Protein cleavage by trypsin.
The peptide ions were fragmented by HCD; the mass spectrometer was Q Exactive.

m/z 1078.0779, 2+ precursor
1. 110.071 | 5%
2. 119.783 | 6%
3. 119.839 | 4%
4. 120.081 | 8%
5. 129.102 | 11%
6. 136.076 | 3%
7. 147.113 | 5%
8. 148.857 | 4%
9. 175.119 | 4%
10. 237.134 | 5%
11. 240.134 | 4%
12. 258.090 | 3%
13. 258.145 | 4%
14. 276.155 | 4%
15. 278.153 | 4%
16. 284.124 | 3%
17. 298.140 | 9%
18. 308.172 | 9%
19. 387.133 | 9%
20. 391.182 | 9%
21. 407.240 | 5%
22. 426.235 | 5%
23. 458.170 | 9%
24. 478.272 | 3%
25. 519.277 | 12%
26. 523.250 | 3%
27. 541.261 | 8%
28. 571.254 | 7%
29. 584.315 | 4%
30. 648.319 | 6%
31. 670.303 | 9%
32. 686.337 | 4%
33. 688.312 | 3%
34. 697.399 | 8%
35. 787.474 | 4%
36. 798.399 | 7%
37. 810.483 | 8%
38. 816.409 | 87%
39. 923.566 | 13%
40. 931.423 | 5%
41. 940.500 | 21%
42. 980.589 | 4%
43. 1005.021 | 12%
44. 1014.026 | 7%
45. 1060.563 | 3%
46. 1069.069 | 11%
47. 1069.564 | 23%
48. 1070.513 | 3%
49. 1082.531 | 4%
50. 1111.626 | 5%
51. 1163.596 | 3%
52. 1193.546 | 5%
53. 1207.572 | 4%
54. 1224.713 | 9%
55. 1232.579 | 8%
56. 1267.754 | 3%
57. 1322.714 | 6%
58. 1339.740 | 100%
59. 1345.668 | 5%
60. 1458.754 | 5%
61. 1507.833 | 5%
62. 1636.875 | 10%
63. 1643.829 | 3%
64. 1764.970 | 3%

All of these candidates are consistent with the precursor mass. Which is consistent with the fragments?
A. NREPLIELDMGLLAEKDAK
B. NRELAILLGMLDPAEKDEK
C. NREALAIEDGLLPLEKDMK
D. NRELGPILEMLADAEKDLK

Final answer: B, NRELAILLGMLDPAEKDEK. Compare the matched b and y ions: 2 for A, 22 for B, 4 for C and 2 for D.

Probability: 98%
Peaks accounted for:
129.102	y1-H2O
147.113	y1
258.145	y2-H2O
276.155	y2
284.124	int DPA
298.140	int PAE
391.182	y3
426.235	int PAEK
519.277	y4
541.261	int PAEKD
584.315	b5
648.319	y5
670.303	int PAEKDE
697.399	b6
798.399	y7-H2O
810.483	b7
816.409	y7
923.566	b8
940.500	b17 2+
980.589	b9
1005.021	b18 2+
1069.069	prec-H2O 2+
1069.564	prec-NH3 2+
1111.626	b10
1224.713	b11
1232.579	y11
1322.714	b12-NH3
1339.740	b12
1345.668	y12
1458.754	y13
1507.833	b14
1636.875	b15
1764.970	b16